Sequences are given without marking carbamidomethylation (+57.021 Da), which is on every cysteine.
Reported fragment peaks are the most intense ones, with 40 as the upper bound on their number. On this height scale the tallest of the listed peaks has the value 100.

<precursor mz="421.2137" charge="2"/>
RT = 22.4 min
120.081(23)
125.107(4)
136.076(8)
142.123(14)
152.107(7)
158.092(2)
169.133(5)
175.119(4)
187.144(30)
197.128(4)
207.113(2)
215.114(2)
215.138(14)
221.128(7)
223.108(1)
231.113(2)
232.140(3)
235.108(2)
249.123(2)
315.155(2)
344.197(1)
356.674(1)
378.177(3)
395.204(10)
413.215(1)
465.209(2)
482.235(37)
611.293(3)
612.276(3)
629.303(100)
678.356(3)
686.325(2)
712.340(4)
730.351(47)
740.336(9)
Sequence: YGDAFLR, probability 90%
Modifications: none; Elemental formula: C39H56N10O11; Calculated monoisotopic mass: 840.4130 Da; Mass error: -0.2 ppm; Share of listed intensity explained: 11%; Bonds covered: 2 of 6; Precursor neutral mass: 840.413 Da; Order taken from the database: G2-L6
Peak identities: 175.119 (y1), 678.356 (y6), 158.092 (y1-NH3), 120.081 (imm(F)), 136.076 (imm(Y))

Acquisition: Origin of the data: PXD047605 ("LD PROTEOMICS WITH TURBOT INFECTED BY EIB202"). Derived from Scophthalmus maximus. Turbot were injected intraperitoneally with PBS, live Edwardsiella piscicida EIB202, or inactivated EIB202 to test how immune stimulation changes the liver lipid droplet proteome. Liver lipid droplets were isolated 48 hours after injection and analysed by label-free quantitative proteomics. Conditions of this sample: material: liver lipid droplets; time: 48 hours post-injection; treatment: PBS injection (control). Proteins were digested with trypsin. Recorded with HCD fragmentation (instrument: Q Exactive HF).